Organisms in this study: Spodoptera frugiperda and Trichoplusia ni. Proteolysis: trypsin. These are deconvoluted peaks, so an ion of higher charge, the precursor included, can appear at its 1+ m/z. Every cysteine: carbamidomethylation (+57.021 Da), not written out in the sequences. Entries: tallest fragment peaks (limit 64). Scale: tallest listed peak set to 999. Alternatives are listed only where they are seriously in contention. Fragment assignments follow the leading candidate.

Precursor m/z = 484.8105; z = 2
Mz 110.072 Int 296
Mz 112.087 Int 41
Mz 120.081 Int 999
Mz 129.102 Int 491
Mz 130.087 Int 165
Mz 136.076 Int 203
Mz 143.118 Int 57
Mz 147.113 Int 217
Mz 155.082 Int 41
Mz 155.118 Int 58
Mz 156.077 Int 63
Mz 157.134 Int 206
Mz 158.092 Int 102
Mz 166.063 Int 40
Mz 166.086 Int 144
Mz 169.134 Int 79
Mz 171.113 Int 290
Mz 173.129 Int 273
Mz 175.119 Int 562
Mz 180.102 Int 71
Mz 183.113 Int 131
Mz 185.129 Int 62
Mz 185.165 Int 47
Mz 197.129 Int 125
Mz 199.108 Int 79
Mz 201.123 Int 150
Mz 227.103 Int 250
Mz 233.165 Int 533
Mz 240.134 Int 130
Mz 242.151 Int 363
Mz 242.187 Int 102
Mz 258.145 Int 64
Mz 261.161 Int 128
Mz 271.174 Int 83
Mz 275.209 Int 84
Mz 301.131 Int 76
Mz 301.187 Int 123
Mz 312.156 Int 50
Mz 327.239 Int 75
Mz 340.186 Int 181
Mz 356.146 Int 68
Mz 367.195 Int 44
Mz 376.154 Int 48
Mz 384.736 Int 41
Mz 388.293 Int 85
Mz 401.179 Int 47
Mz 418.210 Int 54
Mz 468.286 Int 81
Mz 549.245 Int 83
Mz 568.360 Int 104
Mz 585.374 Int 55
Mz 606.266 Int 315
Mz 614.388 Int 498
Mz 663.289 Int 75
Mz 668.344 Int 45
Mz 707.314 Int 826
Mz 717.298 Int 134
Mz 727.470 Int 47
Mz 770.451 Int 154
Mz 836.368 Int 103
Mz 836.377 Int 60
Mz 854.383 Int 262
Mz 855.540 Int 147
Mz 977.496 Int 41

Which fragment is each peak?
147.113 [y1 +K], 275.209 [y2 +K], 388.293 [y3 +L], 614.388 [y5 +PE], 727.470 [y6 +I], 855.540 [y8 +GA], 171.113 [b2 +LG], 242.151 [b3 +A], 129.102 [y1-H2O], 130.087 [y1-NH3], 143.118 [a2]

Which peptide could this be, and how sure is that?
{"LGAIPELKK": "firm, 99%"}

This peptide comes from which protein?
leucine--tRNA ligase (SFRICE_013336, A0A2H1W166, Spodoptera frugiperda), residues 980 to 988 (not unique: other genes encoding it, 1).

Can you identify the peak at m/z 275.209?
The ion at m/z 275.209 is y2, corresponding to the last 2 residues (KK), charge 1+.

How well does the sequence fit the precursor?
Theoretical m/z = 484.8106, thus error = -0.2 ppm.